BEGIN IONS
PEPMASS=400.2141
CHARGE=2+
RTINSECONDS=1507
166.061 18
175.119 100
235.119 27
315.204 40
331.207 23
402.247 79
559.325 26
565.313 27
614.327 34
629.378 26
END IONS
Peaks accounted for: 175.119 [y_1] | 235.119 [b_2] | 331.207 [y_3] | 565.313 [y_5]
Call: PHSFGVR, strong, 90%
Mass error: -0.0 ppm
Bond coverage: 3 of 6
Protein: RL21, ribosomal protein 21, 60S large ribosomal subunit (RL21, B5YNM6)
Residues: 2-8
Observed mass: 798.414 Da
Residues whose order the peaks leave open: P1-H2, S3-F4, G5-V6

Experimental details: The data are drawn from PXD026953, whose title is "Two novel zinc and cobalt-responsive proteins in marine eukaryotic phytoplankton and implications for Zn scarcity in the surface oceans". The sample: organism: Thalassiosira pseudonana; strain: CCMP1335; material: whole cells; treatment: cobalt added (no zinc); time: log phase; medium: EDTA-buffered trace metal seawater medium. Proteolytic enzyme: trypsin. The instrument in this experiment was Q Exactive.